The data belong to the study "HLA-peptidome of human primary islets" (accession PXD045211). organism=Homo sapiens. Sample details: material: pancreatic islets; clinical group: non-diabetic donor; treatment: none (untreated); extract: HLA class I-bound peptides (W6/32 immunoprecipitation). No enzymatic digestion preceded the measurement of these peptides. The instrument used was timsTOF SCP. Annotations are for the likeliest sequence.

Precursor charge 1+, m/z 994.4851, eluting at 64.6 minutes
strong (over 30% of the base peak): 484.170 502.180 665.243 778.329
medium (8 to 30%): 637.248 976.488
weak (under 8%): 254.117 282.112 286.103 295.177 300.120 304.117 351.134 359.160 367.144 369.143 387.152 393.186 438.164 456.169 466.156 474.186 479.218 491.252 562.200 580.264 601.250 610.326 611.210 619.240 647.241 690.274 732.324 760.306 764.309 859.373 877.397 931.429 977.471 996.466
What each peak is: 300.120 = b3 +(pyro)-QST, 387.152 = b4 +S, 502.180 = b5 +D, 665.243 = b6 +Y, 778.329 = b7 +L, 877.397 = b8 +V, 369.143 = b4-H2O, 484.170 = b5-H2O, 359.160 = a4, 474.186 = a5, 637.248 = a6, 286.103 = TSD-H2O internal, 304.117 = TSD internal, 479.218 = SDYL internal, 491.252 = DYLV internal
First choice: (pyro)-QSTSDYLVV [99%]
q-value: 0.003
Organism: Homo sapiens
Order taken from the database: Q1-T3